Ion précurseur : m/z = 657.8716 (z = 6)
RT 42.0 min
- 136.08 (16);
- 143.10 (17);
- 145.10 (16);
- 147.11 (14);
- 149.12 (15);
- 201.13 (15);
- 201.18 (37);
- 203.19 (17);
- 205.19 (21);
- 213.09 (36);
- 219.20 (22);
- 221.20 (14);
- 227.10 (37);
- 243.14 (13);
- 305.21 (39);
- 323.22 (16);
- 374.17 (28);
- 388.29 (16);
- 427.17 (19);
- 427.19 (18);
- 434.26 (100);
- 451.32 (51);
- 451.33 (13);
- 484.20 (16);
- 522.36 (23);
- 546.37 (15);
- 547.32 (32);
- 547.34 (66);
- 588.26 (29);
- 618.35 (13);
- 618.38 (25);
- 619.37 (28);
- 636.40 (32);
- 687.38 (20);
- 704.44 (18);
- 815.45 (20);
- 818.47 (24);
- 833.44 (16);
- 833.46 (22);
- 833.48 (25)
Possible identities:
#1 (itraq8)-ELASQPDVDGFLVGGASLK(itraq8)PEFVDIINAK(itraq8), high, 90%
Calculated mass: 3941.1918 Da
Error: -1.5 ppm
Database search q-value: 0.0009
Organism: Felis catus
Measured neutral mass: 3941.186 Da
Residues the ladder does not order: S4-Q5, P6-I26
Interpreted peaks: 374.17 is int. PEF; 434.26 is b_1; 451.32 is y_1; 484.20 is int. PDVDG; 522.36 is y_2; 547.34 is b_2; 618.38 is b_3; 619.37 is y_3-NH3; 636.40 is y_3; 815.45 is b_5-H2O; 833.48 is b_5

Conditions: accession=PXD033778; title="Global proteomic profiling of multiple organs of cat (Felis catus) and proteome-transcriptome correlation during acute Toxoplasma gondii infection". Species sampled: Felis catus. Sample conditions: time: 7 days post-infection. Cleavage enzyme: trypsin. Instrument: TripleTOF 5600.